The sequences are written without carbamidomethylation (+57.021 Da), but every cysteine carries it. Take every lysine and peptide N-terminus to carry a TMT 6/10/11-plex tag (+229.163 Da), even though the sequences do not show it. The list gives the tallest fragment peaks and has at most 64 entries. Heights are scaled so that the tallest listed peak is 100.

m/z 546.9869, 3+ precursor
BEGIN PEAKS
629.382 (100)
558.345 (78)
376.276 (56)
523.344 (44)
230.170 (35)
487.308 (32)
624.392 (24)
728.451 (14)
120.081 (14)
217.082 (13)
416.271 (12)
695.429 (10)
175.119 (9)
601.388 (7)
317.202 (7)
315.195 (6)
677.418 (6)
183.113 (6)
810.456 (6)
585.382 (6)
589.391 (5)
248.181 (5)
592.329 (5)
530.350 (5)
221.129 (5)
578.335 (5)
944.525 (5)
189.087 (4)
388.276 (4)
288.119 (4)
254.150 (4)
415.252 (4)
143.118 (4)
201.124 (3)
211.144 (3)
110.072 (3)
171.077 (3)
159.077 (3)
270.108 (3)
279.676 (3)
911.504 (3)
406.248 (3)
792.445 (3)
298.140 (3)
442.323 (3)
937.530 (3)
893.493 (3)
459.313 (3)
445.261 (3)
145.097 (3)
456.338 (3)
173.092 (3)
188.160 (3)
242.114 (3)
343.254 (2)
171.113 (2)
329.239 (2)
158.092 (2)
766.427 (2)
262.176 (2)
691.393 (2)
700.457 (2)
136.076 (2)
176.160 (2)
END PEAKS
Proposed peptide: SVAAAVTDATFK, high
Modifications: only the fixed ones
Elemental formula: C68[13C]8H125N15[15N]2O22
Mass error: -0.3 ppm
Explained intensity: 83%
Cleavages seen: 11 of 11
Source protein: Thioredoxin 1 (trxA, P12243)
Protein's organism: Synechococcus elongatus
Residues the ladder does not order: none
Peak assignments: y1 376.28 | y2 523.34 | y2++ 262.18 | y3 624.39 | y4 695.43 | y5 810.46 | y6 911.50 | b1 317.20 | b2 416.27 | b3 487.31 | b4 558.35 | b5 629.38 | b6 728.45 | b8 944.53 | y4-H2O 677.42 | y5-H2O 792.45 | y6-H2O 893.49 | a2 388.28 | a3 459.31 | a4 530.35 | a5 601.39 | a6 700.46 | internal-VA-CO 143.12 | internal-AT-CO 145.10 | internal-VA 171.11 | internal-AT 173.09 | internal-VT-H2O 183.11 | internal-TD-CO 189.09 | internal-VT 201.12 | internal-TD 217.08 | internal-TDA-H2O 270.11 | internal-TDA 288.12 | immonium F 120.08 | cleaved tag 230.17

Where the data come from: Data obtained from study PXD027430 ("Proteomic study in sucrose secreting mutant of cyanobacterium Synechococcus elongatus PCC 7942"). Source species: Synechococcus elongatus PCC 7942 = FACHB-805. The sample: strain: PCC 7942. The protease here was trypsin. These spectra were measured on Q Exactive HF.